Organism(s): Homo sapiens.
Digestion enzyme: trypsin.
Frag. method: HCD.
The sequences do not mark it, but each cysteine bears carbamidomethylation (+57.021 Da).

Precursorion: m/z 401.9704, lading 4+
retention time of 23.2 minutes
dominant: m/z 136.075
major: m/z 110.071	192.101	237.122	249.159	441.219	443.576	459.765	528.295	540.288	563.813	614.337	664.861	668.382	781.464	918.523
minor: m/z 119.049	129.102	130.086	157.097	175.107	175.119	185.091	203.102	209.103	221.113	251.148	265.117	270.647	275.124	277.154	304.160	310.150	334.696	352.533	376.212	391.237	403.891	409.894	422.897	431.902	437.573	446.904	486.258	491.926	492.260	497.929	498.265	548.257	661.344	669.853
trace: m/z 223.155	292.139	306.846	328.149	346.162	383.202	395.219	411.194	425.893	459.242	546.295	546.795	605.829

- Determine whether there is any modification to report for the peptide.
  No, none to report.

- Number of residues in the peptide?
  13 amino acid residues.

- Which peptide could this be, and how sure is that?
  LYTTAHHLKVHER, almost certain

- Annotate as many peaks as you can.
  H immonium at 110.071 | Y immonium at 136.075 | internal TT-CO at 175.107 | y1 at 175.119 | internal TT-H2O at 185.091 | internal TT at 203.102 | internal AH at 209.103 | y3^2 at 221.113 | internal HL-CO at 223.155 | internal YT-CO at 237.122 | a2 at 249.159 | internal HL at 251.148 | internal YT at 265.117 | y4^2 at 270.647 | internal HH at 275.124 | b2 at 277.154 | internal TAH-H2O at 292.139 | y2 at 304.160 | y7^3 at 306.846 | internal TAH at 310.150 | y5^2 at 334.696 | internal AHH at 346.162 | y8^3 at 352.533 | y9^3 at 376.212 | y6^2 at 391.237 | y10^3 at 409.894 | internal TTAH at 411.194 | y3 at 441.219 | y11^3 at 443.576 | internal AHHL at 459.242 | y7^2 at 459.765 | y12^3 at 497.929 | y12^3 iso1 at 498.265 | y8^2 at 528.295 | y4 at 540.288 | y9^2 at 563.813 | y10-NH3^2 at 605.829 | y10^2 at 614.337 | y11^2 at 664.861 | y5 at 668.382 | y6 at 781.464 | y7 at 918.523

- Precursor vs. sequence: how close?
  The theoretical value, m/z 401.9719, yields a relative error of -3.6 ppm.